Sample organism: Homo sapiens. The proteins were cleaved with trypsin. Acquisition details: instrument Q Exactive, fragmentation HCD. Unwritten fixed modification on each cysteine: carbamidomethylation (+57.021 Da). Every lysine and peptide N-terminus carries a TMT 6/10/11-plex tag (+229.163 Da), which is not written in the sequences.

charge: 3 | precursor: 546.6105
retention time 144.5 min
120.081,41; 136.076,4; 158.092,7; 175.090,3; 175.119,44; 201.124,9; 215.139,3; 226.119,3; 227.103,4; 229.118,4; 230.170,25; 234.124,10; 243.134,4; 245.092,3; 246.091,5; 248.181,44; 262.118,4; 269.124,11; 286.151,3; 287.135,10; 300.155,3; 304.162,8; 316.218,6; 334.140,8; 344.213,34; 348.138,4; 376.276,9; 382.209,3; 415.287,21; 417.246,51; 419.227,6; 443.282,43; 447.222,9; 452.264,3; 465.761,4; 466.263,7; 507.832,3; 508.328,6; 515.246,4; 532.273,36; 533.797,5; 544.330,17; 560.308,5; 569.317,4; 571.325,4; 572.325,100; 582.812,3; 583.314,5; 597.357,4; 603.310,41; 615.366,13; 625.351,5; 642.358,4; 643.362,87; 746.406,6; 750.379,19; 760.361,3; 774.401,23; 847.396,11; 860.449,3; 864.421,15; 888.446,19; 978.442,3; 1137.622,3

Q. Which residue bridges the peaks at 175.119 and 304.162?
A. The residue mass of glutamate (E) is 129.043, which matches the gap of 129.043.

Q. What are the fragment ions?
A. 572.325 b3, 643.362 b4, 417.246 y3, 175.119 y1, 443.282 b2, 120.081 Imm-F, 603.310 y5, 532.273 y4, 344.213 b1, 230.170 cleaved tag, 774.401 b5, 415.287 a2, 750.379 y6, 888.446 b6, 544.330 a3, 864.421 y7, 615.366 a4, 847.396 y7-17, 234.124 NF-28 internal, 287.135 y2-17, 201.124 VE-28 internal, 447.222 FADI internal, 334.140 FAD internal, 304.162 y2, 158.092 y1-17, 316.218 a1, 746.406 a5, 625.351 b4-18, 246.091 MN internal, 515.246 y4-17, 262.118 NF internal, 243.134 IE internal, 229.118 VE internal, 215.139 IE-28 internal, 978.442 y8-17, 300.155 VEA internal, 286.151 y2-18, 860.449 a6

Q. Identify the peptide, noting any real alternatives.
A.
1. NVEAMNFADIER, very high

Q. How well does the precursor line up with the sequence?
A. The m/z should be 546.6100 in theory, so the error is +0.9 ppm.

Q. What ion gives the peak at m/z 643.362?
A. The ion b4 accounts for m/z 643.362: the first 4 residues (NVEA), charge 1+.